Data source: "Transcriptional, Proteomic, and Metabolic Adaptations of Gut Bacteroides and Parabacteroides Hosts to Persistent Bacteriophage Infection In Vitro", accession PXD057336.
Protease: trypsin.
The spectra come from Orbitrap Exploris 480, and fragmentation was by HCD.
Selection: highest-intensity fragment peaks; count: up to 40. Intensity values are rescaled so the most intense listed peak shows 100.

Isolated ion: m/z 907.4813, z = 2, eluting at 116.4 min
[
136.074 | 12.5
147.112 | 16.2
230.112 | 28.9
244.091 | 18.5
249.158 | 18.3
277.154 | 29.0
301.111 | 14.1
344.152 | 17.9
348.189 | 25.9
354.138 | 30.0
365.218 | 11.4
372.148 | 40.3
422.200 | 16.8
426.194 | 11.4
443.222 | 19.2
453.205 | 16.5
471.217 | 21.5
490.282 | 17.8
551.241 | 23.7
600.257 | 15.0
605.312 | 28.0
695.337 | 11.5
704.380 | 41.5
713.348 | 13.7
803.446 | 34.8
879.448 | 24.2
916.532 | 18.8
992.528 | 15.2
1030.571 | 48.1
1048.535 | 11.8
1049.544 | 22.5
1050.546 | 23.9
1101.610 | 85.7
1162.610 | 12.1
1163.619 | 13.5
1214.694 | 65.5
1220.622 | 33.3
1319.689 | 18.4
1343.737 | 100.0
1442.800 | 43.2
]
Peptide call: GGEGAVELANLVVDTIEK
Assignment confidence: 0.99
Formula: C78H132N20O29
Precursor error: +0.6 ppm
Cleavages seen: 13 of 17
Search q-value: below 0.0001
Source protein: Formate--tetrahydrofolate ligase (fhs, A0A6N2U0T6)
Organism: Bacteroides intestinalis
Residues whose order the peaks leave open: G1-E3, T15-E17
Ion assignments:
[
136.074 | 12.5 none
147.112 | 16.2 y1
230.112 | 28.9 none
244.091 | 18.5 b3
249.158 | 18.3 none
277.154 | 29.0 none
301.111 | 14.1 b4
344.152 | 17.9 a5
348.189 | 25.9 none
354.138 | 30.0 b5-H2O
365.218 | 11.4 none
372.148 | 40.3 b5
422.200 | 16.8 none
426.194 | 11.4 none
443.222 | 19.2 a6
453.205 | 16.5 b6-H2O
471.217 | 21.5 b6
490.282 | 17.8 y4
551.241 | 23.7 none
600.257 | 15.0 b7
605.312 | 28.0 y5
695.337 | 11.5 b8-H2O
704.380 | 41.5 y6
713.348 | 13.7 b8
803.446 | 34.8 y7
879.448 | 24.2 none
916.532 | 18.8 y8
992.528 | 15.2 none
1030.571 | 48.1 y9
1048.535 | 11.8 none
1049.544 | 22.5 none
1050.546 | 23.9 none
1101.610 | 85.7 y10
1162.610 | 12.1 none
1163.619 | 13.5 none
1214.694 | 65.5 y11
1220.622 | 33.3 none
1319.689 | 18.4 none
1343.737 | 100.0 y12
1442.800 | 43.2 y13
]